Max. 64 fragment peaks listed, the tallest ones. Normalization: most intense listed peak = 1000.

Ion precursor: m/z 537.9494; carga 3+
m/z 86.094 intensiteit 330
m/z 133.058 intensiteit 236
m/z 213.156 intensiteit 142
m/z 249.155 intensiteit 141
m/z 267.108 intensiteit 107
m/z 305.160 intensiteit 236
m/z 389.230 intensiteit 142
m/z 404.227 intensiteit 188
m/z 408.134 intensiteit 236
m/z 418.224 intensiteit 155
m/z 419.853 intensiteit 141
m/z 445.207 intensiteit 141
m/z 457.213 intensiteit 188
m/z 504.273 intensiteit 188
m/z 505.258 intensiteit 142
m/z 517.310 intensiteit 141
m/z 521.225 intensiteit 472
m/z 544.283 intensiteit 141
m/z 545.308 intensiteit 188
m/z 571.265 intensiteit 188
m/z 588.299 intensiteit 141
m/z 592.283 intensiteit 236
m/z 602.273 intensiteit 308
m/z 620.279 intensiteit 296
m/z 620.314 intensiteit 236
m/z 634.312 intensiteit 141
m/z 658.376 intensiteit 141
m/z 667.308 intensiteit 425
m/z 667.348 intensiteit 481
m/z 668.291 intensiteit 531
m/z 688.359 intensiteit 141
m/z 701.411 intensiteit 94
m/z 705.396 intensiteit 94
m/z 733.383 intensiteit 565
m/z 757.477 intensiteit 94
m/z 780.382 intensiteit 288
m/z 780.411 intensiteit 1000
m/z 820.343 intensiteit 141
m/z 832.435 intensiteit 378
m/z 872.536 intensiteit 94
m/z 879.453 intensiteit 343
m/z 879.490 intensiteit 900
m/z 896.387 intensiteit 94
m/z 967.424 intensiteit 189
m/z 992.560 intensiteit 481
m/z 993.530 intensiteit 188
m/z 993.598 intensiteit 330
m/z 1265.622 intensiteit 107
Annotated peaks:
504.273 → y4
780.411 → y6 +LY
879.490 → y7 +V
992.560 → y8 +L
521.225 → b6
620.279 → b7 +V
733.383 → b8 +L
832.435 → b9 +V
602.273 → b7-H2O
86.094 → imm. L/I
Match: GMGGAFVLVLYDEIK
Assignment confidence: fair, 75%
Alternative assignments: GMGGAFVLVLYDELK [speculative, 10%]

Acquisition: organism=Homo sapiens. Shotgun proteome profiling of a human induced pluripotent stem cell line using a long monolithic silica C18 column without prefractionation. Replicate injections were measured to build a protein database; no experimental comparison is designed. Sample details: material: induced pluripotent stem cells; strain: 32R1-P32. Protease used: trypsin. The measurements were made on TripleTOF 5600.